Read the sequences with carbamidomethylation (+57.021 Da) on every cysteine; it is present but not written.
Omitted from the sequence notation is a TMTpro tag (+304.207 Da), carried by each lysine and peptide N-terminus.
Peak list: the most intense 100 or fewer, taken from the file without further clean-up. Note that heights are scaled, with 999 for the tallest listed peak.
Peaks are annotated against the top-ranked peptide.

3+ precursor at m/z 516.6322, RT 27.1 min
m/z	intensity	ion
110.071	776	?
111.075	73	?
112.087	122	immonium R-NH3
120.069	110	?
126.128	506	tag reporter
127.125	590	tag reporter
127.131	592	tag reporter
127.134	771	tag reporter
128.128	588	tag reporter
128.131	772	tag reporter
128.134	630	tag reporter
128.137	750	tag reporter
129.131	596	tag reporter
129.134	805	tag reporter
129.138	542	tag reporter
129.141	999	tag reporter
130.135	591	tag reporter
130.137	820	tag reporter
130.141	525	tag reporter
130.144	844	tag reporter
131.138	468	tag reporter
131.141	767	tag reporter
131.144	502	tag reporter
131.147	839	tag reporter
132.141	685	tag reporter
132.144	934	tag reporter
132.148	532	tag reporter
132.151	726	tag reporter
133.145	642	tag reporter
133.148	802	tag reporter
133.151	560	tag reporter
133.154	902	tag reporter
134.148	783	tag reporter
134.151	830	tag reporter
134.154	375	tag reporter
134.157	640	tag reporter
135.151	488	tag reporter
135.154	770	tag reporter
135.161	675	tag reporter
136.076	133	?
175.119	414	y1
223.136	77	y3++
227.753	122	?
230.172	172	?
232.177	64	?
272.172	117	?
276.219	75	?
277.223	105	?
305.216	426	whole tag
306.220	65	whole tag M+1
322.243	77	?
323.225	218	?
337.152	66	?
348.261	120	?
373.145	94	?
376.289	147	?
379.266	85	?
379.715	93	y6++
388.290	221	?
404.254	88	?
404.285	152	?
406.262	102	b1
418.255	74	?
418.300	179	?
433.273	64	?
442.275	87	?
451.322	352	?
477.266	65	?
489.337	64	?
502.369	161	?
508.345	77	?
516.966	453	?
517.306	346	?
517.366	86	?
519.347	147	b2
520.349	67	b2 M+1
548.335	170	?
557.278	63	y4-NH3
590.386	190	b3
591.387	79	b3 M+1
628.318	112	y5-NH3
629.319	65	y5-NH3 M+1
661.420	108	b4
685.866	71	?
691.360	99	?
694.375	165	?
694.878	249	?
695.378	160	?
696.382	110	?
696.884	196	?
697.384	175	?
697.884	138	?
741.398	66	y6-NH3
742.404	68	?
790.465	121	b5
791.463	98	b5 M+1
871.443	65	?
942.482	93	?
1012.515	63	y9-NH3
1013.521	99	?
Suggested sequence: TIAAELAENRR (confidence 0.99)
Elemental formula: C59[13C]7H115N19[15N]2O21 | Precursor mass error: -0.3 ppm | Bonds covered: 7 of 10 | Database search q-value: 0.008 | Protein: Myb/SANT-like DNA-binding domain-containing protein 7 (MSANTD7, A0A1W2PQ72) | Position in protein: 279-289 | Taxon: Homo sapiens | Neutral mass: 1546.875 Da

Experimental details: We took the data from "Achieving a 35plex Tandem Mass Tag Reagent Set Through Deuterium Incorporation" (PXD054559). Species sampled: Homo sapiens. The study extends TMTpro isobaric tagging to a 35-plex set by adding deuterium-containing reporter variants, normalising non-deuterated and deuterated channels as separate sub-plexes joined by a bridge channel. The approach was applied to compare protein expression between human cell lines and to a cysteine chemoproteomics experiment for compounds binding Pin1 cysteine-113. Conditions of this sample: material: cells. Cleaved with trypsin. The method of fragmentation was HCD.